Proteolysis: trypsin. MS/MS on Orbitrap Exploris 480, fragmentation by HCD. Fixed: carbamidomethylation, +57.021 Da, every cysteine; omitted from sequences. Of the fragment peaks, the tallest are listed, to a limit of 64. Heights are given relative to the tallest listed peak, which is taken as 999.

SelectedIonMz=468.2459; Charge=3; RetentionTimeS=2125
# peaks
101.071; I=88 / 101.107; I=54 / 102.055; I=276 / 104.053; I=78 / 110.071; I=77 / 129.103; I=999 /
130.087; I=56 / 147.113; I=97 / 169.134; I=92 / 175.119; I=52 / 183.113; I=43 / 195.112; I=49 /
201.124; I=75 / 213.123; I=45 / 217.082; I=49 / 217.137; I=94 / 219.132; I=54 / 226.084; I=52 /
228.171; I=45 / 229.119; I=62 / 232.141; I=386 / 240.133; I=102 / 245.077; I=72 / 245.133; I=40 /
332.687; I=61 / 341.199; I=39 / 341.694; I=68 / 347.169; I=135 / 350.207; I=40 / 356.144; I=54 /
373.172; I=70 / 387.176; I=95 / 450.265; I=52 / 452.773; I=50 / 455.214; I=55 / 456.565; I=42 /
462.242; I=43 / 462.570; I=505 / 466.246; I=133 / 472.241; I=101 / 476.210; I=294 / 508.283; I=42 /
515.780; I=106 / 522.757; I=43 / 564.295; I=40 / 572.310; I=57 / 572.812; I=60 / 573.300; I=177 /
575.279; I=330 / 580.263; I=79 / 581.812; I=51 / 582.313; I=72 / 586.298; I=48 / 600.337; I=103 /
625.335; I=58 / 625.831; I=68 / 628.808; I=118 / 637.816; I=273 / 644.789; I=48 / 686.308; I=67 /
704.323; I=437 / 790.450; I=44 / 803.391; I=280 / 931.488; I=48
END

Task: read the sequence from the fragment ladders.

From precursor m/z 468.2459 and charge 3+, the neutral mass comes to 1401.716 Da.

y series read C-terminus first; origin at water plus a proton (19.018):
y1 175.119: +156.101 = R
y2 232.141: +57.022 = G
y3 347.169: +115.028 = D
y4 476.210: +129.041 = E
y5 575.279: +99.069 = V
y6 704.323: +129.044 = E
y7 803.391: +99.068 = V
y8 931.488: +128.097 = K
Taking the last y ion from MH+ leaves 471.24 = a gap (residues unknown)

Starting from a proton (1.007), the b series reads from the N-terminus:
b ion 373.172: +372.165 = a mass that would fit W + W
b ion 472.241: +99.069 = V
b ion 600.337: +128.096 = K

The steps fix <gap 372.165>VKVEVEDGR, where a mass stands for residues that they leave open.

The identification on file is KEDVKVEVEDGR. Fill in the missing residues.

372.165 = KED (calculated 372.164)
The peptide's calculated mass is 1401.710 Da.

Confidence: 0.99
Peak assignments:
175.119 → y(1)+
232.141 → y(2)+
347.169 → y(3)+
476.210 → y(4)+
575.279 → y(5)+
704.323 → y(6)+
803.391 → y(7)+
931.488 → y(8)+
466.246 → y(8)++
515.780 → y(9)++
573.300 → y(10)++
637.816 → y(11)++
373.172 → b(3)+
472.241 → b(4)+
600.337 → b(5)+
350.207 → b(6)++
586.298 → b(10)++
686.308 → y(6)-H2O+
564.295 → y(10)-H2O++
628.808 → y(11)-H2O++
240.133 → b(2)-H2O+
356.144 → b(3)-NH3+
455.214 → b(4)-NH3+
341.199 → b(6)-H2O++
341.694 → b(6)-NH3++
101.107 → a(1)+
462.242 → prec-H2O+++
462.570 → prec-NH3+++
201.124 → internal-VE-CO
217.082 → internal-ED-CO
228.171 → internal-VK
229.119 → internal-VE
245.077 → internal-ED
102.055 → imm E